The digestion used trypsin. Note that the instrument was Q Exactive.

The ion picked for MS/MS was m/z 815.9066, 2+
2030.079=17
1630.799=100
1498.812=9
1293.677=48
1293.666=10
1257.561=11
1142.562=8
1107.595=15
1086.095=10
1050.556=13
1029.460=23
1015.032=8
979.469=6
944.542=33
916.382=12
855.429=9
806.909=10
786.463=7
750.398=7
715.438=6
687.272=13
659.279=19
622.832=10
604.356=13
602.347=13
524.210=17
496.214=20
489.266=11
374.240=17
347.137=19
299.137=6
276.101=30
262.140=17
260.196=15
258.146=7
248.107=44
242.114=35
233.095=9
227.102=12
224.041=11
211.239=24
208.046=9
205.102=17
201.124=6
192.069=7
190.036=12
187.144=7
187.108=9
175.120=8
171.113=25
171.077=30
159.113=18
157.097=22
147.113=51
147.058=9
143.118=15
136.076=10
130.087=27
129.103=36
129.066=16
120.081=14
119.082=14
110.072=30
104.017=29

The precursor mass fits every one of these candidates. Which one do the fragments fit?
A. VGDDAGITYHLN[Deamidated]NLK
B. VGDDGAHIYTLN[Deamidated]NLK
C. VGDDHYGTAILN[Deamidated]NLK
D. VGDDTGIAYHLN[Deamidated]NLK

C - VGDDHYGTAILN[Deamidated]NLK. Match counts for b and y ions: 10 for A, 10 for B, 17 for C and 10 for D.

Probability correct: 0.99
Annotation: y1 at 147.113 | y2 at 260.196 | y3 at 374.240 | y4 at 489.266 | y5 at 602.347 | y6 at 715.438 | y7 at 786.463 | y9 at 944.542 | y10 at 1107.595 | y11^2 at 622.832 | b2 at 157.097 | b5 at 524.210 | b6 at 687.272 | b9 at 916.382 | b10 at 1029.460 | b11 at 1142.562 | b12 at 1257.561 | y1-NH3 at 130.087 | a2 at 129.103 | a5 at 496.214 | a6 at 659.279 | p-H2O^2 at 806.909 | p at 1630.799 | immonium H at 110.072 | immonium Y at 136.076